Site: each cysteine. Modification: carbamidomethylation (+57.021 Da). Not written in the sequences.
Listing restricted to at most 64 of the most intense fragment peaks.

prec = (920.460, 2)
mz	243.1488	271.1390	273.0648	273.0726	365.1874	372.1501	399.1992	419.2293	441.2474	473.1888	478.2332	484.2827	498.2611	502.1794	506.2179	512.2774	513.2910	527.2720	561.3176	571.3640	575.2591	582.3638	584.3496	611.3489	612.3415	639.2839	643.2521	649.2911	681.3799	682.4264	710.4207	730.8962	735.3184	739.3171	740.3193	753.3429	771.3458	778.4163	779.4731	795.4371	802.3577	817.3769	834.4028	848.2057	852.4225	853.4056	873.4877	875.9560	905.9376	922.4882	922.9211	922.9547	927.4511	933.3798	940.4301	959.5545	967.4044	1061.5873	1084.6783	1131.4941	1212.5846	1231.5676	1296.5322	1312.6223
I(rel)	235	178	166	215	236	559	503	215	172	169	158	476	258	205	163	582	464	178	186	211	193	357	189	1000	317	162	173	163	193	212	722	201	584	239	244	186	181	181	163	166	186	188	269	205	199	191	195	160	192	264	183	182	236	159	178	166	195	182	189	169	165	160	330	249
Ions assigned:
y6: 739.3171
y7 +I: 852.4225
b5: 399.1992
b6 +I: 512.2774
b7 +V: 611.3489
b8 +V: 710.4207
b9 +Y: 873.4877
y4-H2O: 506.2179
y7-H2O: 834.4028
a8: 682.4264
int(AQA): 271.1390
int(NQE): 372.1501
Sequence: GAQAAIVVYDITNQETF
Conf.: likely

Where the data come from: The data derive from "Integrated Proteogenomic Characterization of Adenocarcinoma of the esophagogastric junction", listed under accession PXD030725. Sample source (organism): Homo sapiens. Sample details: material: esophagogastric junction tissue. The digestion used trypsin. Analysis was carried out on autoflex.